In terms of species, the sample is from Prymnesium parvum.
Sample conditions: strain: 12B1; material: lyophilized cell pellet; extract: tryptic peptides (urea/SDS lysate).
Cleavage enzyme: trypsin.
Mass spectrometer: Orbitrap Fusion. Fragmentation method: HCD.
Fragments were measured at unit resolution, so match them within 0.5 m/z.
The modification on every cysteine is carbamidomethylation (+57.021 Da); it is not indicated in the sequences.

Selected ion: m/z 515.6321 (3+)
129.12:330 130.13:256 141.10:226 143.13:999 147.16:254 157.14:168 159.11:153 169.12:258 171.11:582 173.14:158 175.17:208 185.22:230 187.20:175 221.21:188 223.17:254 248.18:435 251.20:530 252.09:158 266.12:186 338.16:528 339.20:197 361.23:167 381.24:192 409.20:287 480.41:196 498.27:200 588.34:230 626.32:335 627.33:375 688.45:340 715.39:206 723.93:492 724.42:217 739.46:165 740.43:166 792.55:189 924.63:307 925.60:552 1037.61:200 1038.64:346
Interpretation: VASLHLGQLGAHLTK (confidence 99%)
Modified residues: none
Chemical formula: C69H117N21O19
Precursor error: -5.8 ppm
Explained intensity: 36%
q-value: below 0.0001
Protein match: Adenosylhomocysteinase (AB1Y20_002064, A0AB34J6W0)
Species: Prymnesium parvum
Measured neutral mass: 1543.874 Da
Fragment matches:
y1-H2O	129.12
a2	143.13
y1	147.16
b2	171.11
y2	248.18
y3	361.23
y4	498.27
y11(2+)	588.34
y6	626.32
y7	739.46
y9	924.63
y10	1037.61